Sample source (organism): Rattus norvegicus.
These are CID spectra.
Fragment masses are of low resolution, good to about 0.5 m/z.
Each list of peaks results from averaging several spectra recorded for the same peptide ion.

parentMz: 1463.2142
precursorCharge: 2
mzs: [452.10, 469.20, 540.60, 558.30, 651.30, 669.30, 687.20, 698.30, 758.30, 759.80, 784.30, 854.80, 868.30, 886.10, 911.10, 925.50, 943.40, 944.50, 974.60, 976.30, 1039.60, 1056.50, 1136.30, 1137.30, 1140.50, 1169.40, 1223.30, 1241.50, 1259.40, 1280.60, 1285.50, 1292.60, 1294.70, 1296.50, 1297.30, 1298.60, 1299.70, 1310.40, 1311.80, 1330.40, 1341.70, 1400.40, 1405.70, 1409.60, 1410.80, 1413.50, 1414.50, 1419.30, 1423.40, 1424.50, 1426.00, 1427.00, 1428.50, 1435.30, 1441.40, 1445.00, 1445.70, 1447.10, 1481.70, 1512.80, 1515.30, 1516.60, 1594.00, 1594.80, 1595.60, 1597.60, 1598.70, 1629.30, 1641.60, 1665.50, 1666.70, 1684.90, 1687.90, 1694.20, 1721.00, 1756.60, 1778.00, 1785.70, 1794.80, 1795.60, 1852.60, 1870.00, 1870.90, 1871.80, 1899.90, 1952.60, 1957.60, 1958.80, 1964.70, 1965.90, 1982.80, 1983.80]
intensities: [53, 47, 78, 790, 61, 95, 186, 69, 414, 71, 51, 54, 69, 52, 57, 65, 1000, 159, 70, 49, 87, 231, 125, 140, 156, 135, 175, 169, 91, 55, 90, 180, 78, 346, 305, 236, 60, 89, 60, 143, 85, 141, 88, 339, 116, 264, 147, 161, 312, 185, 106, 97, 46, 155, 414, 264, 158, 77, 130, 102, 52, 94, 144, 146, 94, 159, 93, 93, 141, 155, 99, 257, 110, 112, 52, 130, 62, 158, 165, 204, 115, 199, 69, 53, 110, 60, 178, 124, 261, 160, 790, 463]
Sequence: LVEALEENELTSLAEDLLGQAEPEGGQA (confidence 99%)
Modified residues: none
Chemical formula: C124H201N31O50
Calculated monoisotopic mass: 2924.4139 Da
Share of listed intensity explained: 46%
Bonds covered: 13 of 27
Order taken from the database: L1-E7, N8-L10, G19-Q20, P23-A28
Assignments:
558.30  y6
687.20  y7
758.30  y8
943.40  y10
1056.50  y11
1169.40  y12
1413.50  y14
1597.60  y16
1684.90  y17
1785.70  y18
784.30  b7
1140.50  b10
1241.50  b11
1441.40  b13
1512.80  b14
1641.60  b15
1870.00  b17
1982.80  b18
669.30  y7-H2O
868.30  y9-H2O
925.50  y10-H2O
1311.80  b12-NH3
944.50  y10 M+1
1414.50  y14 M+1
1598.70  y16 M+1
1870.90  b17 M+1
1983.80  b18 M+1